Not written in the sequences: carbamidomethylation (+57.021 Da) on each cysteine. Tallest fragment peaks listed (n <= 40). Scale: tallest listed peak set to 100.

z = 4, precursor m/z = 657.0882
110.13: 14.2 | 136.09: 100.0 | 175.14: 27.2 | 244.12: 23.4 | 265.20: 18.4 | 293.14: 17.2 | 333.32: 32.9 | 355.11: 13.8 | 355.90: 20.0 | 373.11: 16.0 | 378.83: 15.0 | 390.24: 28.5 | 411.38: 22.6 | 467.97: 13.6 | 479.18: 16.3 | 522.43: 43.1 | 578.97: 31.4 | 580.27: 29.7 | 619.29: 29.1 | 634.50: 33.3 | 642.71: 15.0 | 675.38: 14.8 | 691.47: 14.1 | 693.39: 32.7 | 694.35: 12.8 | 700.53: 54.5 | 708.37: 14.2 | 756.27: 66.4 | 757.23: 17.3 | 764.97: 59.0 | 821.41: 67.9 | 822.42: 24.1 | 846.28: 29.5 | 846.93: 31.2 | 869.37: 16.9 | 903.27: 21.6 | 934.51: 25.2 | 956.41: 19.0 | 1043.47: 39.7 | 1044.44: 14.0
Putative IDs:
1. LLHDTLQIYEDQLSSLHNDSKR [0.99]
Modified residues: none | Elemental formula: C113H181N33O39 | Error: +1.6 ppm | Bond coverage: 16 of 21 | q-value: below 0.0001 | Precursor neutral mass: 2624.324 Da | Residues whose order the peaks leave open: L1-D4, N18-D19, S20-K21
Identified fragments: 110.13: imm. H; 136.09: imm. Y; 175.14: y1; 373.11: y3-NH3; 378.83: y6^2; 390.24: y3; 411.38: b7^2; 467.97: b8^2; 479.18: b4; 522.43: y9^2; 578.97: y10^2; 580.27: b5; 619.29: y5; 642.71: y11^2; 675.38: b6-H2O; 691.47: y12-H2O^2; 693.39: b6; 694.35: b6 iso1; 700.53: y12^2; 756.27: y6; 757.23: y6 iso1; 764.97: y13^2; 821.41: b7; 822.42: b7 iso1; 846.28: y14^2; 869.37: y7; 903.27: y15^2; 934.51: b8; 956.41: y8; 1043.47: y9; 1044.44: y9 iso1

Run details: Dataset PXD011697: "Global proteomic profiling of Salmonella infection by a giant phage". Sample from Salmonella phage SPN3US. The sample: material: cells; medium: M9CA medium with glucose. Proteolytic enzyme: trypsin. The measurements were made on Orbitrap Fusion Lumos. Fragment tolerance: 0.5 m/z.